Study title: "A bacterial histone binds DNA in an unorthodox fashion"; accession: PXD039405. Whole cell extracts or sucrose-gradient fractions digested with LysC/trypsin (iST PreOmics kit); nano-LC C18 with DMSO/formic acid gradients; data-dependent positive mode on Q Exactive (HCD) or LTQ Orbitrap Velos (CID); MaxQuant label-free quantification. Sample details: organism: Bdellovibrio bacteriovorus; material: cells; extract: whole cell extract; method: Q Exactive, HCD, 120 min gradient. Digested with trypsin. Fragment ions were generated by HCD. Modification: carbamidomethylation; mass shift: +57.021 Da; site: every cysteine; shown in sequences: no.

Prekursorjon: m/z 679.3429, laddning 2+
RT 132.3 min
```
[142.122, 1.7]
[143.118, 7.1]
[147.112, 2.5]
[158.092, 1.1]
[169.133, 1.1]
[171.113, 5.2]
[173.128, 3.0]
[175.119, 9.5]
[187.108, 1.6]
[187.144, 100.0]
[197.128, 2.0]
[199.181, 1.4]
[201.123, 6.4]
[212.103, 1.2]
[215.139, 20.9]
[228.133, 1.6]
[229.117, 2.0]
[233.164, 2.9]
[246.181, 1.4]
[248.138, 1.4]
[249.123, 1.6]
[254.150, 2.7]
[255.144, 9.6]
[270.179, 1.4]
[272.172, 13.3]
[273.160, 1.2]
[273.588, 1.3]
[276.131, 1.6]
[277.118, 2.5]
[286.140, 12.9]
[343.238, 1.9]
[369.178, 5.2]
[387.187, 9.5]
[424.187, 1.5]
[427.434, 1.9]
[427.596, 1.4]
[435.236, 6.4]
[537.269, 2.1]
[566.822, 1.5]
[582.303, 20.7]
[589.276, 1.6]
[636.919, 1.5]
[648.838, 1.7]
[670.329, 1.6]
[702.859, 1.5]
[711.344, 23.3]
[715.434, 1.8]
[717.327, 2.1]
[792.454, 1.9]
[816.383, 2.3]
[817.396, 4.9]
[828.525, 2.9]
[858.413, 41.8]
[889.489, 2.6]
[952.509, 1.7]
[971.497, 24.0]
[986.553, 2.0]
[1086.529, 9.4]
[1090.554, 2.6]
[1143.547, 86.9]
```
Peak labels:
y1 175.119
y2 272.172
y3 435.236
y4 582.303
y5 711.344
y6 858.413
y7 971.497
y9 1143.547
b2 215.139
b4 387.187
y1-NH3 158.092
y2-NH3 255.144
b2-H2O 197.128
b3-H2O 254.150
b4-H2O 369.178
a2 187.144
internal LG-CO 143.118
internal LG 171.113
internal DL-CO 201.123
internal DL 229.117
internal FE-CO 249.123
internal FE 277.118
internal LGD 286.140
internal FEF 424.187
internal LFEF 537.269
Suggested sequence: TLGDLFEFYPR
Reliability: 50%
Other possibilities: TIGDLFEFYPR, probability 50%
Leucine and isoleucine cannot be told apart here.
Precursor neutral mass: 1356.671 Da